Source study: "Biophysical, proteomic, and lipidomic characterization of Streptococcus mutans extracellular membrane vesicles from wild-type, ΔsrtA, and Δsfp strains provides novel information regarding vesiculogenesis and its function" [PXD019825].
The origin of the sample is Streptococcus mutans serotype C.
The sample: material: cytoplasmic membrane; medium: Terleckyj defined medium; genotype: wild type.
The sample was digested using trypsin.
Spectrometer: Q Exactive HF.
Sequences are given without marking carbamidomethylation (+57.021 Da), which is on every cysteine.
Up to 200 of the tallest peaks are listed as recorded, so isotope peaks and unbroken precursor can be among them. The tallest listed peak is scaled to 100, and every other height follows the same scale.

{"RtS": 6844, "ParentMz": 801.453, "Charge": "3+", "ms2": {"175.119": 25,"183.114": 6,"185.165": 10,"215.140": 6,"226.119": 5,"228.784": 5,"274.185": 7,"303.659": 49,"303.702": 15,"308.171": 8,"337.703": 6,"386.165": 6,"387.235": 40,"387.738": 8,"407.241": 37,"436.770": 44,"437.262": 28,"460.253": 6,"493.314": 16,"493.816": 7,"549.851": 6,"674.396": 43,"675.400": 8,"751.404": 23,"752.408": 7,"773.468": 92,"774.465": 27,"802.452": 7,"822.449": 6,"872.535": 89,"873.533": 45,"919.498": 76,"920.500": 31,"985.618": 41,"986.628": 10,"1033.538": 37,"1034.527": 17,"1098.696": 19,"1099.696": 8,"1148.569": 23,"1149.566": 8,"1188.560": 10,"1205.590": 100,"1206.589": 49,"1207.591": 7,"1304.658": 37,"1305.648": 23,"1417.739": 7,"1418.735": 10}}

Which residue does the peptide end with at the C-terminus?
Arginine [R].

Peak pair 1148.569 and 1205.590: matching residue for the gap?
The match is glycine (G): gap 57.021, residue mass 57.021.

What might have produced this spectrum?
HGLVPGLVVILVGDNPASQVYVR
Confidence: 99%
Competing matches: n/a

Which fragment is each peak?
- 175.119: y1
- 274.185: y2
- 751.404: y6
- 822.449: y7
- 919.498: y8
- 460.253: y8^2
- 1033.538: y9
- 1148.569: y10
- 1205.590: y11
- 1304.658: y12
- 1417.739: y13
- 308.171: b3
- 407.241: b4
- 674.396: b7
- 337.703: b7^2
- 773.468: b8
- 387.235: b8^2
- 872.535: b9
- 436.770: b9^2
- 985.618: b10
- 493.314: b10^2
- 1098.696: b11
- 549.851: b11^2
- 1188.560: y11-17
- 386.165: int. VGDN
- 387.738: b8^2 iso1
- 493.816: b10^2 iso1
- 675.400: b7 iso1
- 752.408: y6 iso1
- 774.465: b8 iso1
- 873.533: b9 iso1
- 920.500: y8 iso1
- 986.628: b10 iso1
- 1099.696: b11 iso1
- 1149.566: y10 iso1
- 1206.589: y11 iso1
- 1207.591: y11 iso2
- 1418.735: y13 iso1